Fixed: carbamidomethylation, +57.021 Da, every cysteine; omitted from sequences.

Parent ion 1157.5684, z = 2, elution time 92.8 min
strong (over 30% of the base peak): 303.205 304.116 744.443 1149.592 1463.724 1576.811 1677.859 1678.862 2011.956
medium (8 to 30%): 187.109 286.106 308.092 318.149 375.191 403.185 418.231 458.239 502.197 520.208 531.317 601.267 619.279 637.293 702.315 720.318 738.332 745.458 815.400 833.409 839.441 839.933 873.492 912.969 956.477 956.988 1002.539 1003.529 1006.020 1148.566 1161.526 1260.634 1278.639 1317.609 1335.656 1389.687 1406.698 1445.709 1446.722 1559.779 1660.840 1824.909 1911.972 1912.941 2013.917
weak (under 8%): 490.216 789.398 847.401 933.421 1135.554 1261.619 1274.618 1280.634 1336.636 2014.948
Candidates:
#1 TSDVSFTLGQEFEEGRIDGVK (near certain)
Modifications: none
Matched intensity: 74%
Backbone bonds with an ion: 15 of 20
From protein: Fatty acid-binding protein (8043635, B7QMW0)
Protein positions: 60-80
Organism: Ixodes scapularis
Residues the ladder does not order: T1-D3, G15-R16, G19-K21
What each peak is: y13 (1463.724) | y3 (303.205) | y10 (1149.592) | y15 isotope (1678.862) | y7 (744.443) | y14 (1576.811) | y15 (1677.859) | b18 (2011.956) | b3 (304.116) | y11 (1278.639) | prec-H2O(2+) (1148.566) | y8 (873.492) | y18(2+) (1006.020) | b3-H2O (286.106) | y17 (1911.972) | y17(2+) (956.477) | y13-NH3 (1446.722) | y12 (1406.698) | y15(2+) (839.441) | y9 (1002.539) | y16 (1824.909) | a4 (375.191) | b7-H2O (720.318) | y4 (418.231) | VS internal (187.109) | y16(2+) (912.969) | y11-H2O (1260.634) | y13-H2O (1445.709) | b8-H2O (833.409) | y12-NH3 (1389.687) | b6 (637.293) | y14-NH3 (1559.779) | y15-NH3 (1660.840) | b6-H2O (619.279) | b4 (403.185) | b7 (738.332) | y5 (531.317) | y11-NH3 (1261.619) | b5 (490.216)

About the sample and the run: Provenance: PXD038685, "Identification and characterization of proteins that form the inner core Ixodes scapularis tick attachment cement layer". The study's record names Ixodes scapularis and Oryctolagus cuniculus. Sample conditions: extract: urea protein extract, trypsin digest. The peptides come from proteins digested with trypsin. The instrument was Q Exactive HF.